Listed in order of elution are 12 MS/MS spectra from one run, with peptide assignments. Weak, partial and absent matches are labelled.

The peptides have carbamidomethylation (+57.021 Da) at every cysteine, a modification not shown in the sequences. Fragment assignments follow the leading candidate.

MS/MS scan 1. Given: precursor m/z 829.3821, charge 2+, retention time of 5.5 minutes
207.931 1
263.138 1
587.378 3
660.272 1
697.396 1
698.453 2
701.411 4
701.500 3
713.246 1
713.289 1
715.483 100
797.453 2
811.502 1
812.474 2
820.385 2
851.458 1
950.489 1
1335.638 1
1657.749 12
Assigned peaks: precursor-18^2+ (820.39) | precursor (1657.75)
Match: HWDGGVSKEDEDKR, about even

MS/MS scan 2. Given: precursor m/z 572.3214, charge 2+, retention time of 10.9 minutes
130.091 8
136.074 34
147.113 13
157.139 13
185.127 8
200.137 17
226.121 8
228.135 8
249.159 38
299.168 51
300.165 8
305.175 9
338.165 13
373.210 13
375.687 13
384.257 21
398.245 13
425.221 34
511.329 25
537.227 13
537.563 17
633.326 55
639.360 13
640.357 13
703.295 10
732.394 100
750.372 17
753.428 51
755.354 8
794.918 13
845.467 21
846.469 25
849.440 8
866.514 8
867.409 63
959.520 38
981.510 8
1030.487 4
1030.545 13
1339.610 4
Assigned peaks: y1 +K (147.11) | y6 (633.33) | y7 +V (732.39) | y8 +I (845.47) | y9 +N (959.52) | y10 +A (1030.55) | b2 +IA (185.13) | b3 +N (299.17) | b5 +IV (511.33)
Match: IANIVAEQGTK, almost certain
Modified residues: none; Molecular formula: C49H86N14O17; Calculated mass: 1142.6295 Da; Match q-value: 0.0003

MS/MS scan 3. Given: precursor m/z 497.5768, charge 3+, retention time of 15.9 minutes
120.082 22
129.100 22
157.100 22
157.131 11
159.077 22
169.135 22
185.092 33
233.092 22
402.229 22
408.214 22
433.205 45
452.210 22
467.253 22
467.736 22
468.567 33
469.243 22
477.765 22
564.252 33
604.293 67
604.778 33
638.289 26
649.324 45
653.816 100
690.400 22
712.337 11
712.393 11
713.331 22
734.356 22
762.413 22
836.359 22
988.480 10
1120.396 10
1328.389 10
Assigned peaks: y3 +EER (433.21) | y4 +M (564.25) | y7^2+ +LEK (467.74) | y10^2+ +GTD (604.29) | y11^2+ +V (653.82) | y12^3+ +P (468.57) | b2 +SP (185.09) | a2 (157.10)
Match: SPVGTDLEKMEER, highly likely
Modified residues: none; Molecular formula: C61H103N17O24S; Calculated mass: 1489.7083 Da; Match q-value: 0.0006

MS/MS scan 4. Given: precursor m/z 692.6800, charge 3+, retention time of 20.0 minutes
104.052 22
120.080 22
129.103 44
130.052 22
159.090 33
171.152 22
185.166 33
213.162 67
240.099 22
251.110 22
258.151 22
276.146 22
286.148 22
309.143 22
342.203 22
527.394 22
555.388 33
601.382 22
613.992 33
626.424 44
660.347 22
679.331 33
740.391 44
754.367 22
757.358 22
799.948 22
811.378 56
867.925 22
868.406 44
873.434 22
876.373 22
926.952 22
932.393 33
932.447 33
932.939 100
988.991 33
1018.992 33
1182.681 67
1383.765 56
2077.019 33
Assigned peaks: y6 (660.35) | y13^2+ (754.37) | y14^2+ +N (811.38) | y15^2+ +L (867.93) | y16^2+ +E (932.45) | y17^2+ +L (988.99) | b2 +VL (213.16) | b3 +E (342.20) | b7 (740.39) | y1-18 (129.10) | y2-18 (258.15) | y7-18 (757.36) | a2 (185.17) | imm F (120.08)
Match: VLELNGNRFEEDSPSLEK, highly likely
Modified residues: none; Molecular formula: C89H142N24O33; Calculated mass: 2075.0171 Da; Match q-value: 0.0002

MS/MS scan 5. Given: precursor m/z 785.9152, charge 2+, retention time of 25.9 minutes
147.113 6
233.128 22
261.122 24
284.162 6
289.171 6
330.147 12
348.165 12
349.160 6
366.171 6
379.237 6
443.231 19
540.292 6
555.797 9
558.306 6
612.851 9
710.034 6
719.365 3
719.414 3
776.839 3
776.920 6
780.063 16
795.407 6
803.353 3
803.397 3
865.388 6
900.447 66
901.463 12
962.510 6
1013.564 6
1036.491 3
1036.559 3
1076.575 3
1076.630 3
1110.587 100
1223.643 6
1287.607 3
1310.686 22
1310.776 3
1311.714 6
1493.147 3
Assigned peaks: y7 (803.40) | y8 +P (900.45) | y10 +PI (1110.59) | y10^2+ (555.80) | y12 +SL (1310.69) | b2 +M(+15.99)I (261.12) | b3 +S (348.17) | b5 +LP (558.31) | b3-64 (284.16) | b3-18 (330.15) | b4-18 (443.23) | b5-18 (540.29) | a2 (233.13) | precursor-18^2+ (776.92)
Match: M(+15.99)ISLPIPNADTINR, highly likely
Modified residues: oxidation on M1; Molecular formula: C67H115N19O22S; Calculated mass: 1569.8185 Da; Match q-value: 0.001

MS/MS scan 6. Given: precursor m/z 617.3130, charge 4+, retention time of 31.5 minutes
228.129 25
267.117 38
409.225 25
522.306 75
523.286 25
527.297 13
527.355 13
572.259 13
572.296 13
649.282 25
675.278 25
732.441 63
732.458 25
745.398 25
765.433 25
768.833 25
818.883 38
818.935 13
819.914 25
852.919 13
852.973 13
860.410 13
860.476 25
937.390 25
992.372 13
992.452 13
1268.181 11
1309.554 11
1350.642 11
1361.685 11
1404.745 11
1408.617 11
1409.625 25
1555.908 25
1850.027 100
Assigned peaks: y3 +FSR (409.23) | y4 +L (522.31) | y6 +PL (732.44) | b14^2+ (768.83)
Match: VQDGAEYATSDHYVVVPLLFSR, about even

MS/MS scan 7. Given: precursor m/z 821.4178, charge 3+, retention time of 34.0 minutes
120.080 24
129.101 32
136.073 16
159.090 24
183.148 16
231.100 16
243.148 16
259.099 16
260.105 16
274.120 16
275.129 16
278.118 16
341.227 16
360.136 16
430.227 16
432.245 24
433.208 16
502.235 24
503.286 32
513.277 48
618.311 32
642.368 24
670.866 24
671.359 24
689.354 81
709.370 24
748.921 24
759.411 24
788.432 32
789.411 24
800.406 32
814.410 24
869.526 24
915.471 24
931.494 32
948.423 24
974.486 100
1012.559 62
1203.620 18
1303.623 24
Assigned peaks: y5 (503.29) | y6 +D (618.31) | y7 +A (689.35) | y8 +V (788.43) | y10 +GE (974.49) | y13 +EEA (1303.62) | b10 (1012.56) | b13^2+ +FEE (709.37) | y5-18^2+ (243.15) | y7-18 (671.36) | internal EGVF (433.21) | imm F (120.08)
Match: KLVVDTAEGVFEEAGEVADAGLSR, highly likely
Modified residues: none; Molecular formula: C106H172N28O39; Calculated mass: 2461.2336 Da; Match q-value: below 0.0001

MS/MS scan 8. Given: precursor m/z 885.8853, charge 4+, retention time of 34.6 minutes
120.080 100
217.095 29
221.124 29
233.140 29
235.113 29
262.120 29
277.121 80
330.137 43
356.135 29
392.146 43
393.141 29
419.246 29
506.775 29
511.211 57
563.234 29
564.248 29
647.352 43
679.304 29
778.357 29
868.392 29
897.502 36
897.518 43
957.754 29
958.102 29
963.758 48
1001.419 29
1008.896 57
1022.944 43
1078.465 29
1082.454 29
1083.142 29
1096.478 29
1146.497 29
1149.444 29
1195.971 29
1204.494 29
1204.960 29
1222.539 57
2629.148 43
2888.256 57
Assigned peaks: y3 +FPR (419.25) | y5 +EV (647.35) | y7 +HL (897.50) | y16^2+ (1022.94) | y17^2+ +F (1096.48) | y23 (2888.26) | b2 +FE (277.12) | b3 +D (392.15) | b9-17 (1082.45) | imm F (120.08)
Match: FEDFNPYSVSYFWDKDEEDDDHLEVFPR, highly likely
Modified residues: none; Molecular formula: C163H214N36O54; Calculated mass: 3539.5106 Da; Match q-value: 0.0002

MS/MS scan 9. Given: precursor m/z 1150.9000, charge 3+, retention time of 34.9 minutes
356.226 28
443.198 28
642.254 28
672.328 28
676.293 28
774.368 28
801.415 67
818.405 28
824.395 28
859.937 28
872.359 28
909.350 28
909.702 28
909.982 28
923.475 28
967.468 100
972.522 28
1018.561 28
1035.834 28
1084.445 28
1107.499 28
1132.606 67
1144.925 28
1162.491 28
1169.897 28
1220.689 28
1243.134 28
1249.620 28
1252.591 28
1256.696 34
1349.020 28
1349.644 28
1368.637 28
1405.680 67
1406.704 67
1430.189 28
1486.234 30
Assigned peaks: y10 (1132.61) | y13 +GTD (1405.68) | y27^2+ (1406.70) | b15^2+ (824.40) | b27^2+ (1430.19) | y7-18 (801.42) | y18-17^2+ (967.47) | b24-18^2+ (1243.13)
Match: YFTQVAHTHGVTASFVADLGTDLAENITENTK, about even

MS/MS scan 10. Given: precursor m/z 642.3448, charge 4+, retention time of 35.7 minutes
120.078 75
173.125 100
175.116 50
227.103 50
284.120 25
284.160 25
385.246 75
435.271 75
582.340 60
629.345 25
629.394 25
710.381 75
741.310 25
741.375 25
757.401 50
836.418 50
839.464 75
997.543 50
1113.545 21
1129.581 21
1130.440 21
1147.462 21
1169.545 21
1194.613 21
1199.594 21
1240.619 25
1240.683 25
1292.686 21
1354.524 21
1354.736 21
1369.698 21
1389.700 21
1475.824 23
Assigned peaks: y1 +R (175.12) | y3 +FL (435.27) | y4 +F (582.34) | y8 (997.54) | y10 +QD (1240.62) | y14^2+ (839.46) | b4 (385.25) | a2 (173.13) | internal PE (227.10) | imm F (120.08)
Match: SLALYDPEPVKIQDLSSQFFLR, highly likely
Modified residues: none; Molecular formula: C119H184N28O35; Calculated mass: 2565.3479 Da; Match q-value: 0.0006

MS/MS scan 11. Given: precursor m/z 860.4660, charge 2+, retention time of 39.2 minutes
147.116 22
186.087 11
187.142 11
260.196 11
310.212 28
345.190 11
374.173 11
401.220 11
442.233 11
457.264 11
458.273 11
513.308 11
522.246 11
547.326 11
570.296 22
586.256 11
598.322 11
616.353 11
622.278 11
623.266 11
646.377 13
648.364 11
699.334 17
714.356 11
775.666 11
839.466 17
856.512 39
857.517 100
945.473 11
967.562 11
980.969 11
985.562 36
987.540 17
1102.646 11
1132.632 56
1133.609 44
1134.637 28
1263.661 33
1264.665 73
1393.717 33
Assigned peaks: y2 +LK (260.20) | y6 (646.38) | y8 +PI (856.51) | y9 +E (985.56) | y10 +F (1132.63) | y11 +M (1263.66) | b4 (457.26) | b3-18 (310.21) | b5-18 (570.30) | a2 (187.14) | internal LEM (374.17)
Match: LTLEMFEPISDAILK, highly likely
Modified residues: none; Molecular formula: C79H130N16O24S; Calculated mass: 1718.9165 Da; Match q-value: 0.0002

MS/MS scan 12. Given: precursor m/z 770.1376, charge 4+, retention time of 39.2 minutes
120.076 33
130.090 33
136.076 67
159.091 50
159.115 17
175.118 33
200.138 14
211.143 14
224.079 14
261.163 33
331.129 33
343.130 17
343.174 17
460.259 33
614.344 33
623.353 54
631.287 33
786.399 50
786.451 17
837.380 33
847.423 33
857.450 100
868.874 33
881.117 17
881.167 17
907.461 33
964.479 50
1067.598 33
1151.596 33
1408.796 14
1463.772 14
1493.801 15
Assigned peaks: y1 +R (175.12) | y5 (623.35) | y7 +AY (857.45) | b2 +LP (211.14) | b9 (1067.60) | b16^2+ (907.46) | imm Y (136.08) | imm W (159.09)
Match: LPWDKSQLVESLSDSQIYMAYYTIAR, about even

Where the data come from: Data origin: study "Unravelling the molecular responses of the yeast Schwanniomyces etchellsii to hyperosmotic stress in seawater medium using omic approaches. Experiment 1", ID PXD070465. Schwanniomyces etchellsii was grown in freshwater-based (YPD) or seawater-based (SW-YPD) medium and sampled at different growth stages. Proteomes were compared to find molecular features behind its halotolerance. Conditions of this sample: organism: Schwanniomyces etchellsii; strain: CECT 11406; material: yeast cells. The protein sample was treated with trypsin for digestion. Data acquired on TripleTOF 6600+.